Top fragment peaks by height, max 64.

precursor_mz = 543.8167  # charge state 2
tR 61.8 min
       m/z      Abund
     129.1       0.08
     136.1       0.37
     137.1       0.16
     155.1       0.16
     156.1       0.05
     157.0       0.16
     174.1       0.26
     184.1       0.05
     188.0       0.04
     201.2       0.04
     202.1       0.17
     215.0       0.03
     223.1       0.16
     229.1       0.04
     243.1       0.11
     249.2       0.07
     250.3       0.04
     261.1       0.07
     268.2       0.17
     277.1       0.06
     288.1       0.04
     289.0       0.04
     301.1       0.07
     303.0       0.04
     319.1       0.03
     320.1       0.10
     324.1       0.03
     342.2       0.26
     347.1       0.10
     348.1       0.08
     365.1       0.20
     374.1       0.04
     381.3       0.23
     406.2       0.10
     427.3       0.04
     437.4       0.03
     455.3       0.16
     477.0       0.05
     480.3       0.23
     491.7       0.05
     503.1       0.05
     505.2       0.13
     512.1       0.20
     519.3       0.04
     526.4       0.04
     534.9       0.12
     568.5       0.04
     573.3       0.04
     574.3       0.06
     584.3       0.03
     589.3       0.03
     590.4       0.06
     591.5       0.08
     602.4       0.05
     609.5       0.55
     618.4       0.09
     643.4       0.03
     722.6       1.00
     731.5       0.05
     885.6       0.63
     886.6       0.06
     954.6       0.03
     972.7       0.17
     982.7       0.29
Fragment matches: 155.1: y1; 268.2: y2; 381.3: y3; 480.3: y4; 609.5: y5; 722.6: y6; 885.6: y7; 972.7: y8; 202.1: b2; 365.1: b3; 591.5: y5-18; 954.6: y8-18; 184.1: b2-18; 347.1: b3-18; 589.3: b5-18; 174.1: a2; 534.9: p-18(2+); 136.1: Y immonium; 886.6: y7 M+1
Shortlist:
1. NSYLEVLLK[Label:13C(6)15N(2)] (99%)
Precursor error: -2.2 ppm
Bonds covered: 8 of 8
Protein match: Protein disulfide-isomerase A6 (PDIA6, Q15084)
Residues: 314-322
Taxon: Homo sapiens
Precursor neutral mass: 1085.619 Da

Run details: Biological source: Homo sapiens. SILAC-labelled HEK293 Flp-In T-REx cells, siRNA knockdown for 72 h, equal lysate amounts mixed, urea lysis, reduction/alkylation, tryptic in-solution digestion; Vanquish Neo UHPLC coupled to Orbitrap Ascend Tribrid. Experimental condition: strain: HEK293 Flp-In T-REx; material: whole cell lysate; medium: SILAC DMEM high glucose with 10% dialyzed FBS; time: 72 h after siRNA transfection; silac mix: TRABD siRNA versus non-targeting siRNA. enzyme=trypsin. Acquisition details: instrument Orbitrap Ascend, fragmentation HCD. Fragment m/z values are accurate only to about 0.5.